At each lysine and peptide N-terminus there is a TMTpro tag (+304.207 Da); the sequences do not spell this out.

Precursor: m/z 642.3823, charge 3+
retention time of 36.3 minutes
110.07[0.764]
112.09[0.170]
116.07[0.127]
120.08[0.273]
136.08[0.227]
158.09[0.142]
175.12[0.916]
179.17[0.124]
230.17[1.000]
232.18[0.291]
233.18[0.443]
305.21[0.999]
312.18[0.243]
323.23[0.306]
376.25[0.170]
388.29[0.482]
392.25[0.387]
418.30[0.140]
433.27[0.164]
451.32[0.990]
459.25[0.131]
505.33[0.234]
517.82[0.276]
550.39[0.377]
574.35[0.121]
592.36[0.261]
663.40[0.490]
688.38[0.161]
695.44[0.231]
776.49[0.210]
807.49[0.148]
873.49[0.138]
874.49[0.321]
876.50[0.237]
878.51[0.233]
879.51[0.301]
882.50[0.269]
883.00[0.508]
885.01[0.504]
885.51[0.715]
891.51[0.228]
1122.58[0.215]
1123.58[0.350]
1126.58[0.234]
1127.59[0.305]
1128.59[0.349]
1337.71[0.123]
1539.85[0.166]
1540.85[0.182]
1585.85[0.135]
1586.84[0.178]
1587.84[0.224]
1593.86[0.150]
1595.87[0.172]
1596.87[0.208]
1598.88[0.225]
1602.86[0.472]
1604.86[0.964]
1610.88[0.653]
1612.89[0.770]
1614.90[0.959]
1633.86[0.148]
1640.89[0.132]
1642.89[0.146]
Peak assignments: 112.09 (imm R-NH3) | 305.21 (tag ion) | 392.25 (b1) | 451.32 (y1) | 505.33 (b2) | 517.82 (y7^2) | 550.39 (y2) | 574.35 (b3-H2O) | 592.36 (b3) | 663.40 (b4) | 688.38 (b11^2) | 776.49 (b5) | 807.49 (y5) | 873.49 (b6-H2O) | 891.51 (b6)
Likeliest peptide: SLSAIDRAGAEVK, 0.99
Elemental formula: C71[13C]14H147N19[15N]4O26
Error: +0.6 ppm
Matched intensity: 24%
Bonds covered: 9 of 12
Organism: Homo sapiens
Measured neutral mass: 1924.125 Da
Order not shown by the fragments: R7-A8, G9-E11

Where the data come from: Material from Homo sapiens was analysed. Conditions of this sample: strain: LNCaP; material: nuclear lysate. enzyme=trypsin. Acquired on Orbitrap Exploris 480 with HCD.